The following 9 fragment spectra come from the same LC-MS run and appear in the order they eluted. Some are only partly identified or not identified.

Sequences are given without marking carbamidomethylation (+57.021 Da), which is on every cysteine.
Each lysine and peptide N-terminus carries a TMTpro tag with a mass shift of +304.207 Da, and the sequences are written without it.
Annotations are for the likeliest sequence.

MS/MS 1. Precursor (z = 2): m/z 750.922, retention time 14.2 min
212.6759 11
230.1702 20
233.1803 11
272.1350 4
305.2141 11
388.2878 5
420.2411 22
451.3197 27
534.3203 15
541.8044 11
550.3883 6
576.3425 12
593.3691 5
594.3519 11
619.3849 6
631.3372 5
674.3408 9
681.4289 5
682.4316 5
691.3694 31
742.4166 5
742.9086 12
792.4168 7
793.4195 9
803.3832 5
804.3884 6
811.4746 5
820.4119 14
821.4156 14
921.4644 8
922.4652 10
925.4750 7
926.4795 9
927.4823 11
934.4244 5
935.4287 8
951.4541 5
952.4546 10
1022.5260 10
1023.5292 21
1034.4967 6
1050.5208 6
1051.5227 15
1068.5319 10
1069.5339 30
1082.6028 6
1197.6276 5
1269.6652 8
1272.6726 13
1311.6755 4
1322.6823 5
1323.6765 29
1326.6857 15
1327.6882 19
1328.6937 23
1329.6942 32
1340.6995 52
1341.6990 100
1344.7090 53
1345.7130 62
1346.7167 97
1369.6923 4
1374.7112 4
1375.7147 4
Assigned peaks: y1 (451.3197), y2 (550.3883), y3 (681.4289), b1 (420.2411), b2 (576.3425), b3 (691.3694), b4 (820.4119), b5 (951.4541), b6 (1050.5208), b3-NH3 (674.3408), b4-NH3 (803.3832), b5-NH3 (934.4244), a4 (792.4168), a6 (1022.5260), intact tag (305.2141), b4-NH3 isotope (804.3884), b4 isotope (821.4156)
Match: DRDEMVK
Estimated probability: 0.90
Bonds covered: 6 of 6
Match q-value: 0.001
Source protein: Plasma membrane calcium-transporting ATPase 2 (Atp2b2, P11506)
Protein positions: 652-658
Protein's organism: Rattus norvegicus

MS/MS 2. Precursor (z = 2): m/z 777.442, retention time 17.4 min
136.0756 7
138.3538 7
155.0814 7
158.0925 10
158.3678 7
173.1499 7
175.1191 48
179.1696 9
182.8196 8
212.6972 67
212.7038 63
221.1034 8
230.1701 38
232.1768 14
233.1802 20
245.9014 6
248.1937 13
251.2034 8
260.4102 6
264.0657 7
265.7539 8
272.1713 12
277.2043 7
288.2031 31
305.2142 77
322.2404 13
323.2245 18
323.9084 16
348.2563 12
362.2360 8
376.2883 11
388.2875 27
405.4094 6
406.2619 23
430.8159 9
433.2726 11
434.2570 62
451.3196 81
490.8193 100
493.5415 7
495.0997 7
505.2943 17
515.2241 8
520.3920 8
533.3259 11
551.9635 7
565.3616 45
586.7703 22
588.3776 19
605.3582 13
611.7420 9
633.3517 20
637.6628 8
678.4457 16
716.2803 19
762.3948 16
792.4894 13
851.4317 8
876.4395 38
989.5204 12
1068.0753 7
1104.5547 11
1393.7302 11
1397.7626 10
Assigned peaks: y1 (451.3196), y2 (565.3616), y3 (678.4457), y4 (792.4894), b1 (434.2570), b2 (505.2943), b3 (633.3517), b4 (762.3948), b5 (876.4395), b6 (989.5204), a1 (406.2619), a3 (605.3582), intact tag (305.2142)
Match: EAQENINK
Estimated probability: 0.95
Bonds covered: 7 of 7
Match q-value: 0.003

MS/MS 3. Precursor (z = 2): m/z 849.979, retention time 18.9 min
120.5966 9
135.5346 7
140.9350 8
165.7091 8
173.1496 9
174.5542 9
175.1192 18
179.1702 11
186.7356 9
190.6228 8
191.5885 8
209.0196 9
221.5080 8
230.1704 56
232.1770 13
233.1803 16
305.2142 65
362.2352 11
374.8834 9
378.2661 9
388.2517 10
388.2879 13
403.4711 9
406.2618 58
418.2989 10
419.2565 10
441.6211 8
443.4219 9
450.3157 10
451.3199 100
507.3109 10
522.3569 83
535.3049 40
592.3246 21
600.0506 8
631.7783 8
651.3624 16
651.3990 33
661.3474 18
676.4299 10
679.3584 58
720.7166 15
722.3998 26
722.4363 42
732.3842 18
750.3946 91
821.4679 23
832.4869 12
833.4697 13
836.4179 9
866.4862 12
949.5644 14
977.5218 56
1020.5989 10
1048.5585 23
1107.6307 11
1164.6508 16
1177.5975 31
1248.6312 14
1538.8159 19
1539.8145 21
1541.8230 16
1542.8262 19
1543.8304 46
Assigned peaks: y1 (451.3199), y2 (522.3569), y3 (651.3990), y4 (722.4363), y6 (949.5644), y7 (1020.5989), y8 (1107.6307), y9 (1164.6508), b1 (406.2618), b2 (535.3049), b3 (592.3246), b4 (679.3584), b5 (750.3946), b7 (977.5218), b8 (1048.5585), b9 (1177.5975), b10 (1248.6312), y5-H2O (832.4869), y5-NH3 (833.4697), b4-H2O (661.3474), b5-H2O (732.3842), a1 (378.2661), a2 (507.3109), a4 (651.3624), a5 (722.3998), intact tag (305.2142)
Match: TEGSAVQAEAK
Estimated probability: 0.99
Bonds covered: 9 of 10
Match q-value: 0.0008
Source protein: Arf-GAP with GTPase, ANK repeat and PH domain-containing protein 2 (Agap2, Q8CGU4)
Protein positions: 838-848
Protein's organism: Rattus norvegicus

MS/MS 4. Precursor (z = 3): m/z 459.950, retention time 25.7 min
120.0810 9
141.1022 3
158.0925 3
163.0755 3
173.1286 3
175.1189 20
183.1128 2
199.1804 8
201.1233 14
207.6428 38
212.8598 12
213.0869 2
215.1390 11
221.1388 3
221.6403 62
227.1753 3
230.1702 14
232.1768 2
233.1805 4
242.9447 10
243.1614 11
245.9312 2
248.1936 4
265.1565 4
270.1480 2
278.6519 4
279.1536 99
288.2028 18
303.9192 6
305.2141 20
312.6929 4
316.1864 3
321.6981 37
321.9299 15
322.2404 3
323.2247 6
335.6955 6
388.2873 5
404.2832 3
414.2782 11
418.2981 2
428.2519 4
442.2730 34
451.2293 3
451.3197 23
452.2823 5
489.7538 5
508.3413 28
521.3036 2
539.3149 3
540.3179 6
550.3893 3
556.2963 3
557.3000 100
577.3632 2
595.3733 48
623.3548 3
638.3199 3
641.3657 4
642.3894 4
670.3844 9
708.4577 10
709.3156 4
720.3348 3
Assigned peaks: y1 (451.3197), y2 (508.3413), y3 (595.3733), y4 (708.4577), b1 (442.2730), b1^2 (221.6403), b2 (557.3000), b2^2 (279.1536), b3 (670.3844), b3^2 (335.6955), y3-H2O (577.3632), b2-H2O^2 (270.1480), a1 (414.2782), a3 (642.3894), internal LS-CO (173.1286), internal LS-H2O (183.1128), internal IL-CO (199.1804), internal LS (201.1233), internal IL (227.1753), intact tag (305.2141)
Match: HDILSGK
Estimated probability: 0.75

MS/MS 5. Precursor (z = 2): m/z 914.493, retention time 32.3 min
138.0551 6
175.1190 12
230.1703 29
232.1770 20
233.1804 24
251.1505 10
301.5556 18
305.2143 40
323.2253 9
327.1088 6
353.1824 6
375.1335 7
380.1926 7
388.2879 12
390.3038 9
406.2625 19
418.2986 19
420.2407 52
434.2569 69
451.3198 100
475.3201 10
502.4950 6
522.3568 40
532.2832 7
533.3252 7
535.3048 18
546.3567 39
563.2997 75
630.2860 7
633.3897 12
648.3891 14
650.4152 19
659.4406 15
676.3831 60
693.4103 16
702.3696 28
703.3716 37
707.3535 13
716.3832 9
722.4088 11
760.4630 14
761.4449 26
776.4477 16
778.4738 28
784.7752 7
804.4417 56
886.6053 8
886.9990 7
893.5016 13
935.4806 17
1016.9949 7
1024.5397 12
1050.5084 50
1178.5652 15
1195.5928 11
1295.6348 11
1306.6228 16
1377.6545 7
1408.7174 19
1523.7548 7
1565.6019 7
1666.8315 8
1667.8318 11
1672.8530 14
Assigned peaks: y1 (451.3198), y2 (522.3568), y3 (650.4152), y4 (778.4738), y5 (893.5016), y6 (1024.5397), b1 (434.2569), b2 (563.2997), b3 (676.3831), b4 (804.4417), b5 (935.4806), b6 (1050.5084), b7 (1178.5652), b8 (1306.6228), b9 (1377.6545), y3-NH3 (633.3897), y4-H2O (760.4630), y4-NH3 (761.4449), a1 (406.2625), a2 (535.3048), a3 (648.3891), a4 (776.4477), internal QMD (375.1335), intact tag (305.2143)
Match: EELQMDQQAK
Estimated probability: 0.99
Bonds covered: 9 of 9
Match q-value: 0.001
Source protein: Golgin subfamily A member 4 (Golga4, Q5U4E6)
Protein positions: 226-235
Protein's organism: Rattus norvegicus

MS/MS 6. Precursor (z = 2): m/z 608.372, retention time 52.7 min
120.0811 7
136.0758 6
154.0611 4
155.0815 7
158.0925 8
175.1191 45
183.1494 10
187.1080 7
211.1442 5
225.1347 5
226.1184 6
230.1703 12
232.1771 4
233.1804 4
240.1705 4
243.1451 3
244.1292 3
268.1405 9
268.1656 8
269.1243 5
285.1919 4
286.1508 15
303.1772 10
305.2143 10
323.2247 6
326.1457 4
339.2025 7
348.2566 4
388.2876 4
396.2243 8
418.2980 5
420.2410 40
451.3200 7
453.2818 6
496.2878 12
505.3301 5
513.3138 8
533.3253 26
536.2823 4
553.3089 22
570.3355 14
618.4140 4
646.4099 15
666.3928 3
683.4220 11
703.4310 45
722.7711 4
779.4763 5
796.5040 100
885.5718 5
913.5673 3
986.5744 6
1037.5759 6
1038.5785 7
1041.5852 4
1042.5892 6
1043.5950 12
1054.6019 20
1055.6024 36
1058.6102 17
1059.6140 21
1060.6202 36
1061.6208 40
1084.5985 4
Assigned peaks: y1 (175.1191), y2 (303.1772), y4 (513.3138), y5 (570.3355), y6 (683.4220), y7 (796.5040), b1 (420.2410), b2 (533.3253), b3 (646.4099), b4 (703.4310), b6 (913.5673), y1-NH3 (158.0925), y2-NH3 (286.1508), y4-NH3 (496.2878), y5-NH3 (553.3089), y6-NH3 (666.3928), y7-NH3 (779.4763), a2 (505.3301), a3 (618.4140), a6 (885.5718), internal GP (155.0815), internal PL-CO (183.1494), internal PL (211.1442), internal LGP (268.1656), internal PLQ (339.2025), internal GPLQ (396.2243), intact tag (305.2143)
Match: DLLGPLQR
Estimated probability: 0.90
Bonds covered: 6 of 7
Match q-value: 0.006
Source protein: ATP-binding cassette sub-family C member 8 (Abcc8, Q09429)
Protein positions: 658-665
Protein's organism: Rattus norvegicus

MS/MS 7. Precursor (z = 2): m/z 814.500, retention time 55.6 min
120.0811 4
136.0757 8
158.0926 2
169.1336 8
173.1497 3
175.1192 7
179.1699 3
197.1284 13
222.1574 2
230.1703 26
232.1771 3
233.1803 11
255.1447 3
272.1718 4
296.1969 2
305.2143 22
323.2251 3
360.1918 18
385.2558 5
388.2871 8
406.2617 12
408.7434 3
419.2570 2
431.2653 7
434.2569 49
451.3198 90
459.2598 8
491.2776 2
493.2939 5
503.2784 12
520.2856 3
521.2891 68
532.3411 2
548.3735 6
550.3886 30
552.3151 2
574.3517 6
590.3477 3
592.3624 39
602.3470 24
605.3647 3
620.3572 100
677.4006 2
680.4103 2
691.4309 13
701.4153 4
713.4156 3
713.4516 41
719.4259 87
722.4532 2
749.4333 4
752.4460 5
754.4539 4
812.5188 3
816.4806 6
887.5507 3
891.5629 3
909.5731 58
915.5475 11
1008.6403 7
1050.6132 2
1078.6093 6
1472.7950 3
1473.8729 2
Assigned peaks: y1 (451.3198), y2 (550.3886), y3 (713.4516), y4 (812.5188), y5 (909.5731), y6 (1008.6403), b1 (434.2569), b2 (521.2891), b3 (620.3572), b4 (719.4259), b5 (816.4806), b6 (915.5475), b7 (1078.6093), b2-H2O (503.2784), b3-H2O (602.3470), b4-H2O (701.4153), a1 (406.2617), a2 (493.2939), a3 (592.3624), a4 (691.4309), a6 (887.5507), a7 (1050.6132), internal VP-CO (169.1336), internal VP (197.1284), internal VVP (296.1969), internal PVY (360.1918), internal VPVY (459.2598), imm Y (136.0757), intact tag (305.2143)
Match: ESVVPVYVK
Estimated probability: 0.99
Bonds covered: 8 of 8
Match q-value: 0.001
Source protein: FAT atypical cadherin 1 (Fat1, A0A8I6AQL3)
Protein positions: 2708-2716
Protein's organism: Rattus norvegicus

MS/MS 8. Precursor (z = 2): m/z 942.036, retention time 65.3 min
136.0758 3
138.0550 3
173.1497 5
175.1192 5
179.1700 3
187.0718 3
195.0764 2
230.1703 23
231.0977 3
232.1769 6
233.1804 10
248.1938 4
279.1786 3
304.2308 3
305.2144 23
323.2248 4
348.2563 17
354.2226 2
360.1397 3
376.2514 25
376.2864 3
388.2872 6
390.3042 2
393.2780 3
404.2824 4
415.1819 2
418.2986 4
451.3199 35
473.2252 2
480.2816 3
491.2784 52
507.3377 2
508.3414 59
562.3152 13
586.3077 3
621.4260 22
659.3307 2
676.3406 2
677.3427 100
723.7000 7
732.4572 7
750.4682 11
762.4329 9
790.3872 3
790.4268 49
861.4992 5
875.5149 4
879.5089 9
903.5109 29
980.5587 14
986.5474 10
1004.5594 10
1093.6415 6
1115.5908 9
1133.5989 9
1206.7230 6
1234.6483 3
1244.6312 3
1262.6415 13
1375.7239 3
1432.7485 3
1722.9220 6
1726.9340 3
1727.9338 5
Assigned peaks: y1 (451.3199), y2 (508.3414), y3 (621.4260), y4 (750.4682), y5 (879.5089), y6 (980.5587), y7 (1093.6415), y8 (1206.7230), b1 (376.2514), b2 (491.2784), b3 (562.3152), b4 (677.3427), b5 (790.4268), b6 (903.5109), b7 (1004.5594), b8 (1133.5989), b9 (1262.6415), b10 (1375.7239), b11 (1432.7485), y4-H2O (732.4572), y5-H2O (861.4992), b4-H2O (659.3307), b7-H2O (986.5474), b8-H2O (1115.5908), b9-H2O (1244.6312), a1 (348.2563), a5 (762.4329), a6 (875.5149), a9 (1234.6483), internal DA (187.0718), internal TE (231.0977), internal TEE (360.1397), internal DADL (415.1819), internal LTEE (473.2252), intact tag (305.2144)
Match: ADADLLTEEIGK
Estimated probability: 0.99
Bonds covered: 11 of 11
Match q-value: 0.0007
Source protein: Sorting nexin 7 (Snx7, F7EXP7)
Protein positions: 478-489
Protein's organism: Rattus norvegicus

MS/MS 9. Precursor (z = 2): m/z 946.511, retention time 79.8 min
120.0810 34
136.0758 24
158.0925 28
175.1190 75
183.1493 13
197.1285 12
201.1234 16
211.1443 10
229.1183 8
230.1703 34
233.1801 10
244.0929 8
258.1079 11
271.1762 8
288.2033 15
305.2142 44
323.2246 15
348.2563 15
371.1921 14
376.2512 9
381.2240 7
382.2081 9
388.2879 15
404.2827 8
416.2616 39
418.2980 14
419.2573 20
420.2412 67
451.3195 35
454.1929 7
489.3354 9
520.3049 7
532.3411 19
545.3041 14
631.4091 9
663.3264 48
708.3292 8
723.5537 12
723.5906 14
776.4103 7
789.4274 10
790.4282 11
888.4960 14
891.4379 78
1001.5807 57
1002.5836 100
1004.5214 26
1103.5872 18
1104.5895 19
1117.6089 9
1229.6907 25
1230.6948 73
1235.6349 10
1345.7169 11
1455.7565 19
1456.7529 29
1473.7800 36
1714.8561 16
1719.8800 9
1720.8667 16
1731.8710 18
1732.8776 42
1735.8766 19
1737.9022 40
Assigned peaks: y1 (175.1190), y2 (288.2033), y3 (416.2616), y4 (545.3041), y6 (789.4274), y7 (888.4960), y8 (1001.5807), y10 (1229.6907), b1 (420.2412), b3 (663.3264), b4 (776.4103), b5 (891.4379), b6 (1004.5214), b7 (1103.5872), y1-NH3 (158.0925), y2-NH3 (271.1762), y12-NH3 (1455.7565), a2 (520.3049), internal IEQ (371.1921), intact tag (305.2142), b7 isotope (1104.5895), y12-NH3 isotope (1456.7529)
Match: DQDLDIVMIEQLR
Estimated probability: 0.99
Bonds covered: 10 of 12
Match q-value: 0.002
Source protein: Leucine rich repeats and calponin homology domain containing 1 (Lrch1, F7FCE7)
Protein positions: 425-437
Protein's organism: Rattus norvegicus

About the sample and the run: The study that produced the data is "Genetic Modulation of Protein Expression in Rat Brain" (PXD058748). The origin of the sample is Rattus norvegicus. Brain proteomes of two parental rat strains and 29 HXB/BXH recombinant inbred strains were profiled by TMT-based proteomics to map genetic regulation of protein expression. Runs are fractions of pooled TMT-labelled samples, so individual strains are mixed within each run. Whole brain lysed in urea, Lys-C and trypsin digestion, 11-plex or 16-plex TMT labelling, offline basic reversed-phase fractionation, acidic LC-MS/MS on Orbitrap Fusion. Recorded for this sample: material: whole brain. Proteolysis was carried out with trypsin. The peptide ions were fragmented by HCD; the mass spectrometer was Orbitrap Fusion.